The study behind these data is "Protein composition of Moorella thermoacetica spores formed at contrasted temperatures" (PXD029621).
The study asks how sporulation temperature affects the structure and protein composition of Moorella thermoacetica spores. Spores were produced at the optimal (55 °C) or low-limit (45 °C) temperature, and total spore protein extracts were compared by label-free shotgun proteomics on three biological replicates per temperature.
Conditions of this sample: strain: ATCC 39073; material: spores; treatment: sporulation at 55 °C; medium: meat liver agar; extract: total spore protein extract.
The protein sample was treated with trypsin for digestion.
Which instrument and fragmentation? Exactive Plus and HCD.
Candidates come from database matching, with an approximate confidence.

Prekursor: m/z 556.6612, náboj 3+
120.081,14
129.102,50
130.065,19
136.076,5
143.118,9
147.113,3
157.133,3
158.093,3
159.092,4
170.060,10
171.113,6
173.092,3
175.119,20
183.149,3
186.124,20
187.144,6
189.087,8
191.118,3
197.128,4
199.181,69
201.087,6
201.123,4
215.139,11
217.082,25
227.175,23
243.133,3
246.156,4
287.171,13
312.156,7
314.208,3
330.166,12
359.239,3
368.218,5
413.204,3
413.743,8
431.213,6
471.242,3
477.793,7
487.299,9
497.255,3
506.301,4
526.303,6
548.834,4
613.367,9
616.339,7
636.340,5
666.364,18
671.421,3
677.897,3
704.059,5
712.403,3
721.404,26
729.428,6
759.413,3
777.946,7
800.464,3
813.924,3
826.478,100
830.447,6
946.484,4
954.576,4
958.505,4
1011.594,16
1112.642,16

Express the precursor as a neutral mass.
1666.962 Da, found by subtracting 1.00728 from the m/z and multiplying the difference by 3.

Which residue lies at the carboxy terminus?
Arginine, R.

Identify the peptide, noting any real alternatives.
  ILSEITGKPLEQIAR - 0.99

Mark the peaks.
{"158.093": "y(1)-NH3", "175.119": "y(1)", "186.124": "int. GK", "187.144": "int. IT-CO", "189.087": "int. SE-CO", "197.128": "int. IT-H2O", "199.181": "a(2)", "201.123": "int. LS", "215.139": "int. IT", "217.082": "int. SE", "227.175": "b(2)", "243.133": "int. EI", "246.156": "y(2)", "287.171": "int. TGK", "312.156": "int. LSE-H2O", "314.208": "b(3)", "330.166": "int. LSE", "359.239": "y(3)", "413.743": "y(7)^2", "431.213": "int. SEIT", "477.793": "y(8)^2", "487.299": "y(4)", "506.301": "y(9)^2", "613.367": "y(11)^2", "616.339": "y(5)", "712.403": "y(6)-NH3", "721.404": "y(13)^2", "729.428": "y(6)", "777.946": "y(14)^2", "826.478": "y(7)", "954.576": "y(8)", "1011.594": "y(9)", "1112.642": "y(10)"}